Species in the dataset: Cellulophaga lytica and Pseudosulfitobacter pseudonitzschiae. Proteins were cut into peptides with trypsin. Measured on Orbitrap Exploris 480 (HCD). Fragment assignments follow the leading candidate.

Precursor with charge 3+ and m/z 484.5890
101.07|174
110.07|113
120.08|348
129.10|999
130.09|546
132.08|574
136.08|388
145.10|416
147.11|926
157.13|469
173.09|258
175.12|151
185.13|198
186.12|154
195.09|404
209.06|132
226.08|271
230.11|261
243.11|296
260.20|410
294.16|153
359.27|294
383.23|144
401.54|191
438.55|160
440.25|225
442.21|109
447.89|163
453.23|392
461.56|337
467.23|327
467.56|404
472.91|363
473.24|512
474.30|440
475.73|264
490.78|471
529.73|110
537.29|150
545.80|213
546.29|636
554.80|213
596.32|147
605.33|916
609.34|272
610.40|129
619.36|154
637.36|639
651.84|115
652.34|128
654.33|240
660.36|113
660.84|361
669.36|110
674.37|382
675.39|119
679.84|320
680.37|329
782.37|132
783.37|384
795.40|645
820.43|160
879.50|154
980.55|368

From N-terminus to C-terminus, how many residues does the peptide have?
12 amino acid residues.

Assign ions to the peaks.
147.11  y1+
260.20  y2+
359.27  y3+
474.30  y4+
637.36  y5+
383.23  y6++
879.50  y7+
440.25  y7++
980.55  y8+
490.78  y8++
554.80  y9++
605.33  y10++
669.36  y11++
243.11  b2+
129.10  y1-H2O+
130.09  y1-NH3+
545.80  y9-H2O++
546.29  y9-NH3++
596.32  y10-H2O++
660.36  y11-H2O++
660.84  y11-NH3++
226.08  b2-NH3+
230.11  internal-QT
101.07  Q immonium
136.08  Y immonium

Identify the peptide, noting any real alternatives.
NQTQTNKYDVLK
Confidence: 99%

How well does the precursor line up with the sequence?
By calculation the m/z is 484.5878, which means an error of +2.5 ppm.

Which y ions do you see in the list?
y1, y2, y3, y4, y5, y6, y7, y8, y9, y10 and y11.